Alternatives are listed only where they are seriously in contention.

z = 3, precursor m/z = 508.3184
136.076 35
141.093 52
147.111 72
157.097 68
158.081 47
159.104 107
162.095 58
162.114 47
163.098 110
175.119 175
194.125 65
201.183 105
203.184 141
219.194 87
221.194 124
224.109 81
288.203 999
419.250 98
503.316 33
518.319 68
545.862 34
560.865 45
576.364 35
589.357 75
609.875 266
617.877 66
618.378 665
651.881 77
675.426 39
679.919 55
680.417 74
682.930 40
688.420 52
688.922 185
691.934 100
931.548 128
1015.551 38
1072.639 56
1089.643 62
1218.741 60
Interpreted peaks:
175.119 y1
288.203 y2
503.316 y6++
419.250 b1
518.319 b2
589.357 b3
688.420 b4
560.865 b5++
618.378 b6++
1218.741 b6-NH3
609.875 b6-NH3++
Likeliest peptide: (itraq8)-NVAVK(itraq8)DLR
Confidence in the match: 0.99
Not ruled out: none close
Mods: an iTRAQ 8-plex tag on the N-terminus and an iTRAQ 8-plex tag on K5; Theoretical neutral mass: 1521.9452 Da; Cleavages seen: 7 of 7

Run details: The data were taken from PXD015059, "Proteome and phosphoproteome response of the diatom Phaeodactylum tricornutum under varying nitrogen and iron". Sample source (organism): Phaeodactylum tricornutum. Sample details: material: cells; fraction: fraction 4. Spectra from LTQ Orbitrap Velos.